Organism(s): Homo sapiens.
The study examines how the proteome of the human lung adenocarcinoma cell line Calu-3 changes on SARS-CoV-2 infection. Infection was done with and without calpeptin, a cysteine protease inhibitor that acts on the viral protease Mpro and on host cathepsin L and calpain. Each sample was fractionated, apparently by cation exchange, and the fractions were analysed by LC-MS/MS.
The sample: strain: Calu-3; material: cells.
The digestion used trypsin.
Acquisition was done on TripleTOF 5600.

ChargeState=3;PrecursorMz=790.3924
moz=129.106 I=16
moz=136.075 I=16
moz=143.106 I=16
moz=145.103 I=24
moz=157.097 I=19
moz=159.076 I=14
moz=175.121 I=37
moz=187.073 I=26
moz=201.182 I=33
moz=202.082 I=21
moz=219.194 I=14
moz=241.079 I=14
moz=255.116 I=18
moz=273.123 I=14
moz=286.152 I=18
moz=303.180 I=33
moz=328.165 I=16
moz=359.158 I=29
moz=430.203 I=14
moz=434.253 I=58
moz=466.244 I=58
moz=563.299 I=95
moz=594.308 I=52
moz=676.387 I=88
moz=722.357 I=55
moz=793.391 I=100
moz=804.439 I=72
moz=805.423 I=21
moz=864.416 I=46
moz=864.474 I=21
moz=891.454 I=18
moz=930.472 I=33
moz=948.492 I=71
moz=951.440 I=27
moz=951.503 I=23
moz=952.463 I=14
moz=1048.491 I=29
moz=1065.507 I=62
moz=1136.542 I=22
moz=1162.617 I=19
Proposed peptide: (itraq8)-EELQSGVDAANSAAQQYQR, confident
Chemical formula: C91[13C]7H157N30[15N]O37; Monoisotopic mass: 2368.1562 Da; Error: -0.3 ppm; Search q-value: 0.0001; Species: Homo sapiens; Neutral mass: 2368.155 Da; Order not shown by the fragments: S5-G6, V7-A9, N11-S12
Peak labels: y(1) at 175.121, y(2) at 303.180, y(3) at 466.244, y(4) at 594.308, y(5) at 722.357, y(6) at 793.391, y(7) at 864.416, y(9) at 1065.507, y(10) at 1136.542, b(1) at 434.253, b(2) at 563.299, b(3) at 676.387, b(4) at 804.439, b(6) at 948.492, y(2)-NH3 at 286.152, y(9)-NH3 at 1048.491, b(6)-H2O at 930.472, internal GV at 157.097, internal SA at 159.076, internal DA at 187.073, internal NS at 202.082, internal SGVD at 359.158, imm. Y at 136.075